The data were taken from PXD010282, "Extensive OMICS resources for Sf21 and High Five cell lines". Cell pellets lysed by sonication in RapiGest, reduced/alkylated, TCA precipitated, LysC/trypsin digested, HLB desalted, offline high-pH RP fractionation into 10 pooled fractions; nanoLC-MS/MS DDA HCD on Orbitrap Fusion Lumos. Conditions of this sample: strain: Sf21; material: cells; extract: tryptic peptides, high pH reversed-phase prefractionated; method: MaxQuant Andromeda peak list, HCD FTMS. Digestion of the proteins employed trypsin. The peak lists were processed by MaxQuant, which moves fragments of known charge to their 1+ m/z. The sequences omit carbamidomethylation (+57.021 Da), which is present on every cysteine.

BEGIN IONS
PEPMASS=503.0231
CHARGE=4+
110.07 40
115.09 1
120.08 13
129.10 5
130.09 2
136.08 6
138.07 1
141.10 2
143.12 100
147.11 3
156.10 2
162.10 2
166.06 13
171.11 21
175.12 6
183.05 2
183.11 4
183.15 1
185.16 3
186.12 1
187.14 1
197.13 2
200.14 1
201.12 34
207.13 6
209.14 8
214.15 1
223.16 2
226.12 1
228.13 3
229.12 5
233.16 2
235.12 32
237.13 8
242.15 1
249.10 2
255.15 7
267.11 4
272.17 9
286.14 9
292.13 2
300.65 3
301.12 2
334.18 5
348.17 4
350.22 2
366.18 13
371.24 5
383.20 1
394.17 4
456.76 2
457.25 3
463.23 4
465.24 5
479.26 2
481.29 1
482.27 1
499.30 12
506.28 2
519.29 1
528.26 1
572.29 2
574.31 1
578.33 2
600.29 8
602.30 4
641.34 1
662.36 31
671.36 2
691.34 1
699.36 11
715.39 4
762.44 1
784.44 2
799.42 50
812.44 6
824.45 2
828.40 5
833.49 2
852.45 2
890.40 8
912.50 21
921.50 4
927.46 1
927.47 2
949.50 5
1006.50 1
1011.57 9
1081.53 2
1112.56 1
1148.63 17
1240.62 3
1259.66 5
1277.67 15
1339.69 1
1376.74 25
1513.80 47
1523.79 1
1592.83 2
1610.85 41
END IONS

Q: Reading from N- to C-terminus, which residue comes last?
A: Arginine, R.

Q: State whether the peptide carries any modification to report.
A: The answer is no.

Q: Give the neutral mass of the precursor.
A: Using (m/z − 1.00728) × 4, the mass is 2008.063 Da.

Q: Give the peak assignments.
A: y1 (175.12) | y2 (272.17) | y3 (371.24) | y3^2 (186.12) | y4 (499.30) | y5 (662.36) | y6 (799.42) | y7 (912.50) | y7^2 (456.76) | y8 (1011.57) | y9 (1148.63) | y10 (1277.67) | y11 (1376.74) | y12 (1513.80) | y13 (1610.85) | b2 (171.11) | b3 (286.14) | y2-NH3 (255.15) | y4-H2O (481.29) | y4-NH3 (482.27) | y10-H2O (1259.66) | y13-H2O (1592.83) | a2 (143.12) | internal VP (197.13) | internal QV-CO (200.14) | internal LD-CO (201.12) | internal PH-CO (207.13) | internal HV-CO (209.14) | internal QV (228.13) | internal LD (229.12) | internal PH (235.12) | internal HV (237.13) | internal EH-H2O (249.10) | internal EH (267.11) | internal YQ (292.13) | internal PHV (334.18) | internal HVE-H2O (348.17) | internal HVI (350.22) | internal HVE (366.18) | internal DIPH (463.23) | internal VEHV (465.24) | internal EHVI (479.26) | internal HYQV (528.26) | internal PHVEH (600.29) | internal PHVEHV (699.36) | immonium H (110.07) | immonium Y (136.08)

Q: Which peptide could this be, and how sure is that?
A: GLDIPHVEHVIHYQVPR (prob. 0.99)

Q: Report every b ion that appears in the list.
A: b2 and b3.

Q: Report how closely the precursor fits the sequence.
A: Using the theoretical m/z of 503.0233, one obtains an error of -0.5 ppm.

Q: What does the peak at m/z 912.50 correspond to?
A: It is y7 at m/z 912.50: the last 7 residues (IHYQVPR), charge 1+.